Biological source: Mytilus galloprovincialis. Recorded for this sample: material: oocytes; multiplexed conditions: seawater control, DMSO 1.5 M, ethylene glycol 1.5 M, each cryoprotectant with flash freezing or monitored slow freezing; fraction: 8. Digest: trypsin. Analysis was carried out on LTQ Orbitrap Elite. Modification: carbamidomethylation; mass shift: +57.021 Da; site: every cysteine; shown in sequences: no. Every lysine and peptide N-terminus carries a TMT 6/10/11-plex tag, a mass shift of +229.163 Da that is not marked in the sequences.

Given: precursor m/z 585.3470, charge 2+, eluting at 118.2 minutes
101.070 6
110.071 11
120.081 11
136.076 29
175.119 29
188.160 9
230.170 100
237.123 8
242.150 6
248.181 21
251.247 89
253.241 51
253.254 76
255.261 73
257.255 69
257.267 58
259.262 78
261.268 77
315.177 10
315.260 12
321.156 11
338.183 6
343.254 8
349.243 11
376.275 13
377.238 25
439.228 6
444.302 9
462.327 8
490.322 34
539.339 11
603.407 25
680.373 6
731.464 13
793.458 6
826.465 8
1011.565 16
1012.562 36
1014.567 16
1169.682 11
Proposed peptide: FILQTYR (confidence 0.99)
Molecular formula: C53[13C]4H89N12[15N]O13; Calculated monoisotopic mass: 1168.6807 Da; Precursor mass error: -1.1 ppm; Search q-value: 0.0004; Protein: Non-lysosomal glucosylceramidase (MGAL_10B013810, A0A8B6GMB9); Organism: Mytilus galloprovincialis; Observed mass: 1168.679 Da; Order taken from the database: none
Marked peaks:
101.070 6 imm(Q)
110.071 11 unknown
120.081 11 imm(F)
136.076 29 imm(Y)
175.119 29 y1
188.160 9 unknown
230.170 100 whole tag
237.123 8 unknown
242.150 6 unknown
248.181 21 unknown
251.247 89 unknown
253.241 51 unknown
253.254 76 unknown
255.261 73 unknown
257.255 69 unknown
257.267 58 unknown
259.262 78 unknown
261.268 77 unknown
315.177 10 unknown
315.260 12 unknown
321.156 11 y2-NH3
338.183 6 y2
343.254 8 unknown
349.243 11 a1
376.275 13 unknown
377.238 25 b1
439.228 6 y3
444.302 9 unknown
462.327 8 a2
490.322 34 b2
539.339 11 unknown
603.407 25 b3
680.373 6 y5
731.464 13 b4
793.458 6 y6
826.465 8 unknown
1011.565 16 unknown
1012.562 36 unknown
1014.567 16 unknown
1169.682 11 p